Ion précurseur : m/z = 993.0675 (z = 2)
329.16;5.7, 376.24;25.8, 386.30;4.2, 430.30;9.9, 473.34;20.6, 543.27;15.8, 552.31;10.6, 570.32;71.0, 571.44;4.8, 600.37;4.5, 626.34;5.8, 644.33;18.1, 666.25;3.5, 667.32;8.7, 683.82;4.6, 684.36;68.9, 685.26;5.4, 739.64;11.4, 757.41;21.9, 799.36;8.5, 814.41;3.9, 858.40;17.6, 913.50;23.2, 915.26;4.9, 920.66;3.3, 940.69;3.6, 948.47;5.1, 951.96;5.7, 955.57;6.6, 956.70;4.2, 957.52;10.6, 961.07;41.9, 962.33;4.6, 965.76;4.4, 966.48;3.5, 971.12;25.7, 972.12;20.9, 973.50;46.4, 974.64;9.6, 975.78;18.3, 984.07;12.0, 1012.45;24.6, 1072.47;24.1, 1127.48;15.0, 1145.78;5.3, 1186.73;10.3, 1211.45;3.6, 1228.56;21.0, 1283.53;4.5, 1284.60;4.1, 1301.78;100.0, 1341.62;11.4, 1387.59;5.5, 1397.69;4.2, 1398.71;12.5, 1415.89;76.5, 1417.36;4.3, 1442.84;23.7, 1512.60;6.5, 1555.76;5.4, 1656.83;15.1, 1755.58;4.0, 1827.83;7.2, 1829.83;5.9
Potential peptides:
- (+229.16)-VTITLTDVNDNPPK(+229.16) | very high, 99%
Modified residues: a TMT 6/10/11-plex tag on the N-terminus and a TMT 6/10/11-plex tag on K14 | Chemical formula: C82[13C]8H151N19[15N]2O28 | Calculated monoisotopic mass: 1984.1247 Da | Error: -2.1 ppm | Matched intensity: 71% | Backbone bonds with an ion: 13 of 13 | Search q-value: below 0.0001 | Protein: Cadherin-11 (Cdh11, P55288) | Organism: Mus musculus | Observed mass: 1984.120 Da | Residues whose order the peaks leave open: none
Fragment matches:
329.16;5.7 = b1+, 376.24;25.8 = y1+, 386.30;4.2 = n/a, 430.30;9.9 = b2+, 473.34;20.6 = y2+, 543.27;15.8 = b3+, 552.31;10.6 = y3-H2O+, 570.32;71.0 = y3+, 571.44;4.8 = y3+ isotope, 600.37;4.5 = n/a, 626.34;5.8 = b4-H2O+, 644.33;18.1 = b4+, 666.25;3.5 = y4-H2O+, 667.32;8.7 = y4-NH3+, 683.82;4.6 = n/a, 684.36;68.9 = y4+, 685.26;5.4 = y4+ isotope, 739.64;11.4 = n/a, 757.41;21.9 = b5+, 799.36;8.5 = y5+, 814.41;3.9 = n/a, 858.40;17.6 = b6+, 913.50;23.2 = y6+, 915.26;4.9 = n/a, 920.66;3.3 = n/a, 940.69;3.6 = n/a, 948.47;5.1 = n/a, 951.96;5.7 = n/a, 955.57;6.6 = b7-H2O+, 956.70;4.2 = b7-H2O+ isotope, 957.52;10.6 = n/a, 961.07;41.9 = n/a, 962.33;4.6 = n/a, 965.76;4.4 = n/a, 966.48;3.5 = n/a, 971.12;25.7 = n/a, 972.12;20.9 = n/a, 973.50;46.4 = b7+, 974.64;9.6 = b7+ isotope, 975.78;18.3 = n/a, 984.07;12.0 = precursor-H2O++, 1012.45;24.6 = y7+, 1072.47;24.1 = b8+, 1127.48;15.0 = y8+, 1145.78;5.3 = n/a, 1186.73;10.3 = b9+, 1211.45;3.6 = y9-NH3+, 1228.56;21.0 = y9+, 1283.53;4.5 = b10-H2O+, 1284.60;4.1 = n/a, 1301.78;100.0 = b10+, 1341.62;11.4 = y10+, 1387.59;5.5 = n/a, 1397.69;4.2 = b11-H2O+, 1398.71;12.5 = b11-NH3+, 1415.89;76.5 = n/a, 1417.36;4.3 = n/a, 1442.84;23.7 = y11+, 1512.60;6.5 = b12+, 1555.76;5.4 = y12+, 1656.83;15.1 = y13+, 1755.58;4.0 = n/a, 1827.83;7.2 = n/a, 1829.83;5.9 = n/a

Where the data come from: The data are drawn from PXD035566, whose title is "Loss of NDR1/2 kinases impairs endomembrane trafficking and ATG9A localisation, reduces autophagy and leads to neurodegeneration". Sample from Mus musculus. The sample: strain: C57BL/6J background; material: hippocampus; time: postnatal day 20; extract: total proteome (phospho-enrichment flow-through), high-pH reversed-phase fraction; tmt mix: 5 control and 5 Ndr1/2 double knockout hippocampi; fraction: high-pH fraction 4. Peptides were produced with trypsin as the protease. MS/MS on Orbitrap Eclipse, fragmentation by CID. Fragment masses are of low resolution, good to about 0.5 m/z.